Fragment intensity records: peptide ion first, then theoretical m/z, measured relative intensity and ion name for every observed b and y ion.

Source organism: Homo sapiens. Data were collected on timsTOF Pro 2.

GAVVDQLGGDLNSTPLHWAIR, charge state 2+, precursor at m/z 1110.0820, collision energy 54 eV
288.203	69	y(2)
570.288	100	b(6)
682.378	17	y(5)
683.372	54	b(7)
892.515	69	y(7)
993.563	37	y(8)
1226.601	70	b(13)
1536.792	43	y(14)
1537.786	67	b(16)

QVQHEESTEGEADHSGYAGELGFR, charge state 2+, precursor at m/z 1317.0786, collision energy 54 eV
356.193	79	b(3)
492.293	100	y(4)
749.394	77	y(7)
751.337	82	b(6)
838.369	65	b(7)
969.479	21	y(9)
1254.523	74	b(11)
1308.597	7	y(12)
1565.698	6	y(15)

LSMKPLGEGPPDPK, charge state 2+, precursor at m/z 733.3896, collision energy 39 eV
244.166	47	y(2)
460.259	13	b(4)
553.298	70	y(5)
610.320	30	y(6)
670.396	53	b(6)
727.417	44	b(7)
796.384	41	y(8)
856.460	37	b(8)
909.468	17	y(9)
913.481	23	b(9)
1006.520	100	y(10)
1222.614	32	b(12)

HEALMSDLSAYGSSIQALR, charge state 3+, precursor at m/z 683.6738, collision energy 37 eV
267.109	16	b(2)
288.203	13	y(2)
291.639	20	b(5)(2+)
338.146	22	b(3)
359.240	9	y(3)
392.668	13	b(7)(2+)
449.210	14	b(8)(2+)
451.230	35	b(4)
487.299	18	y(4)
492.726	9	b(9)(2+)
497.769	10	y(9)(2+)
528.245	7	b(10)(2+)
533.288	13	y(10)(2+)
582.270	15	b(5)
600.383	15	y(5)
609.777	13	b(11)(2+)
633.346	6	y(12)(2+)
638.287	12	b(12)(2+)
669.302	20	b(6)
687.415	30	y(6)
734.376	10	y(14)(2+)
774.447	39	y(7)
784.329	73	b(7)
831.468	100	y(8)
881.409	7	b(17)(2+)
897.413	11	b(8)
984.445	10	b(9)
994.532	49	y(9)
1055.483	12	b(10)
1065.569	7	y(10)
1152.601	19	y(11)
1218.546	16	b(11)
1265.685	9	y(12)

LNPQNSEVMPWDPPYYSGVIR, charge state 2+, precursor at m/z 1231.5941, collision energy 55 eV
453.246	70	b(4)
531.325	35	y(5)
694.388	68	y(6)
783.363	66	b(7)
857.452	60	y(7)
882.432	21	b(8)
1013.472	35	b(9)
1051.557	100	y(9)
1166.584	82	y(10)
1411.631	33	b(12)
1449.716	23	y(12)
1580.757	28	y(13)

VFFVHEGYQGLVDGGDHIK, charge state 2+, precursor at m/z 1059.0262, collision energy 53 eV
394.213	45	b(3)
397.256	65	y(3)
493.281	58	b(4)
512.283	52	y(4)
569.304	31	y(5)
626.326	47	y(6)
630.340	43	b(5)
741.353	45	y(7)
759.382	89	b(6)
816.404	38	b(7)
840.421	100	y(8)
1010.527	40	y(10)
1107.526	38	b(9)
1138.585	22	y(11)
1164.547	30	b(10)
1301.648	52	y(12)
1358.670	45	y(13)
1491.727	29	b(13)
1548.748	30	b(14)
1605.770	34	b(15)

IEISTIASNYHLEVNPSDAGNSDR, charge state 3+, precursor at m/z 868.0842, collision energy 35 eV
243.134	48	b(2)
356.218	45	b(3)
443.250	33	b(4)
459.699	55	y(9)(2+)
516.721	52	y(10)(2+)
544.298	41	b(5)
619.279	47	y(6)
657.382	72	b(6)
728.419	15	b(7)
734.306	33	y(7)
736.375	50	b(13)(2+)
785.909	49	b(14)(2+)
821.338	38	y(8)
842.931	53	b(15)(2+)
894.401	35	y(16)(2+)
918.391	23	y(9)
937.917	27	y(17)(2+)
973.435	100	y(18)(2+)
992.487	38	b(18)(2+)
1029.977	34	y(19)(2+)
1032.434	22	y(10)
1080.501	68	y(20)(2+)
1124.017	33	y(21)(2+)
1180.559	64	y(22)(2+)
1245.081	32	y(23)(2+)
1260.545	13	y(12)

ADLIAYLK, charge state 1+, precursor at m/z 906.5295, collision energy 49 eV
300.155	25	b(3)
413.239	46	b(4)
423.260	42	y(3)
484.277	44	b(5)
494.297	45	y(4)
607.381	32	y(5)
647.340	21	b(6)
720.465	100	y(6)
760.424	6	b(7)
835.492	24	y(7)

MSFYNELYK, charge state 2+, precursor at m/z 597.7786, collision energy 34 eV
423.260	52	y(3)
666.346	66	y(5)
829.409	100	y(6)
976.477	38	y(7)
1063.510	48	y(8)

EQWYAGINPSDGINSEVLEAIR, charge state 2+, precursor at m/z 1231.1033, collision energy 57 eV
258.108	45	b(2)
288.203	27	y(2)
359.240	45	y(3)
444.188	100	b(3)
488.283	49	y(4)
601.367	59	y(5)
607.251	57	b(4)
678.288	46	b(5)
700.435	48	y(6)
735.310	59	b(6)
829.478	15	y(7)
848.394	92	b(7)
916.510	45	y(8)
962.437	54	b(8)
1030.553	28	y(9)
1059.489	36	b(9)
1143.637	17	y(10)
1200.658	22	y(11)
1261.548	25	b(11)
1315.685	26	y(12)
1402.717	49	y(13)
1431.654	30	b(13)
1499.770	24	y(14)
1613.813	22	y(15)

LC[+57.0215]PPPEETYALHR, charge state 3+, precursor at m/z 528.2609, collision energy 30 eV
312.178	69	y(2)
425.262	67	y(3)
496.299	41	y(4)
606.804	100	y(10)(2+)
655.330	78	y(11)(2+)
659.362	23	y(5)
760.410	27	y(6)
889.453	9	y(7)
1115.548	44	y(9)
1212.601	20	y(10)

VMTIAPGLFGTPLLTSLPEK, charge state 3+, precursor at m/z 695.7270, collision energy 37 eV
332.164	28	b(3)
373.208	100	y(3)
486.292	31	y(4)
499.300	30	y(9)(2+)
516.285	19	b(5)
573.324	34	y(5)
578.335	17	y(11)(2+)
613.338	24	b(6)
670.359	43	b(7)
674.372	73	y(6)
708.411	20	y(13)(2+)
783.443	27	b(8)
785.448	38	y(15)(2+)
787.456	59	y(7)
820.967	35	y(16)(2+)
900.540	17	y(8)
930.512	20	b(9)
987.533	12	b(10)
997.593	74	y(9)
1088.581	8	b(11)
1098.641	27	y(10)
1155.662	24	y(11)
1302.730	37	y(12)
1415.814	13	y(13)
1472.836	23	y(14)

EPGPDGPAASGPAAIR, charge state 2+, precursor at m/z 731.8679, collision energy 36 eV
359.240	36	y(3)
381.177	38	b(4)
496.204	54	b(5)
527.330	26	y(5)
553.225	50	b(6)
584.352	64	y(6)
671.383	46	y(7)
721.315	53	b(8)
742.421	59	y(8)
792.352	32	b(9)
813.458	37	y(9)
879.384	19	b(10)
910.510	67	y(10)
967.532	36	y(11)
1082.559	100	y(12)
1179.612	21	y(13)
1236.633	50	y(14)

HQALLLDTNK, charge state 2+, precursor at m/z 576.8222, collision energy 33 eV
266.125	68	b(2)
362.203	48	y(3)
450.246	37	b(4)
477.230	63	y(4)
563.330	100	b(5)
590.314	44	y(5)
676.414	49	b(6)
703.398	29	y(6)
791.441	80	b(7)
816.483	39	y(7)
887.520	37	y(8)
892.489	16	b(8)
1015.578	90	y(9)